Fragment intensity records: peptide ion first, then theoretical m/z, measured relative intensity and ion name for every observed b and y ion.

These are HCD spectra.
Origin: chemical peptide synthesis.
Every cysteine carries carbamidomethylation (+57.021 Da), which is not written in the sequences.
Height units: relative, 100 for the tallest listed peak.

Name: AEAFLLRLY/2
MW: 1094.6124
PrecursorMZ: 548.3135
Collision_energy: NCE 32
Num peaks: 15
182.081 7 y1
201.087 82 b2
272.124 37 b3
295.165 5 y2
412.755 1 y6^2
419.193 5 b4
451.266 19 y3
532.277 2 b5
564.350 59 y4
677.434 75 y5
801.462 8 b7
824.503 63 y6
895.540 100 y7
914.546 2 b8
1024.583 4 y8

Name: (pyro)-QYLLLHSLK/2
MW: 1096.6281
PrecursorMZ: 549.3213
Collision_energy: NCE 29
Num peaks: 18
147.113 23 y1
260.197 6 y2
275.103 4 b2
299.190 3 y5^2
347.229 34 y3
355.732 20 y6^2
388.187 64 b3
412.274 26 y7^2
484.288 70 y4
493.805 2 y8^2
501.271 33 b4
597.372 100 y5
614.355 5 b5
710.456 52 y6
751.414 11 b6
823.540 11 y7
838.446 9 b7
951.530 5 b8

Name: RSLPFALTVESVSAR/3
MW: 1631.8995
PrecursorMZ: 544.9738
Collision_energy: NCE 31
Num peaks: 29
175.119 16 y1
227.642 6 b4^2
244.140 2 b2
246.156 3 y2
333.188 19 y3
336.695 10 b6^2
357.224 9 b3
374.203 2 y7^2
393.237 5 b7^2
424.727 1 y8^2
432.257 17 y4
443.761 13 b8^2
454.277 1 b4
481.269 2 y9^2
519.289 59 y5
601.346 29 b5
638.848 3 y12^2
648.331 100 y6
672.383 70 b6
694.383 2 b13^2
695.390 1 y13^2
747.400 41 y7
785.467 33 b7
848.447 37 y8
886.515 26 b8
961.531 4 y9
985.583 5 b9
1032.568 1 y10
1114.625 2 b10

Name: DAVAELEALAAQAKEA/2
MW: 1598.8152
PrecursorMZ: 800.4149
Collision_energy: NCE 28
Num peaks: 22
187.071 54 b2
286.140 100 b3
357.177 58 b4
418.230 50 y4
486.219 71 b5
599.304 79 b6
617.325 40 y6
688.362 83 y7
728.346 38 b7
755.891 5 b15^2
799.383 72 b8
801.446 38 y8
872.484 47 y9
912.467 68 b9
983.504 39 b10
1001.526 54 y10
1054.542 2 b11
1114.610 43 y11
1182.600 27 b12
1243.653 26 y12
1253.637 2 b13
1314.690 36 y13

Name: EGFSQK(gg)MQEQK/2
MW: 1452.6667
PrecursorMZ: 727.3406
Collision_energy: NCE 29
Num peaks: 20
147.113 36 y1
187.071 25 b2
275.171 36 y2
334.140 17 b3
404.214 27 y3
421.172 9 b4
517.258 6 y7^2
532.273 57 y4
549.230 8 b5
560.774 45 y8^2
634.309 23 y9^2
662.819 10 y10^2
663.313 100 y5
791.368 18 b6
905.451 88 y6
922.409 10 b7
1033.510 29 y7
1050.467 7 b8
1120.542 66 y8
1179.510 6 b9

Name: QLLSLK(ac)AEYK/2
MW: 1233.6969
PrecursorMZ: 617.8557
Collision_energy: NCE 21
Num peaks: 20
147.113 13 y1
242.150 54 b2
310.176 28 y2
355.234 31 b3
439.219 15 y3
440.742 30 y7^2
442.266 7 b4
497.284 34 y8^2
510.256 45 y4
553.826 3 y9^2
555.350 10 b5
680.361 76 y5
725.456 3 b6
793.445 41 y6
796.493 2 b7
880.477 100 y7
925.535 4 b8
993.562 77 y8
1088.599 2 b9
1106.646 4 y9

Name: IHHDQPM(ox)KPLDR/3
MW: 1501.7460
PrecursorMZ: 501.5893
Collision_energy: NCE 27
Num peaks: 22
175.119 10 y1
250.645 2 y4^2
251.150 43 b2
316.151 2 b5^2
364.677 4 b6^2
388.209 5 b3
436.737 11 y7^2
438.195 3 b7^2
500.283 31 y4
500.766 5 y8^2
503.236 8 b4
558.279 9 y9^2
626.809 100 y10^2
628.378 6 y5
631.295 11 b5
664.824 4 b11^2
695.338 5 y11^2
775.413 2 y6
872.466 4 y7
875.383 3 b7
1000.524 2 y8
1115.551 1 y9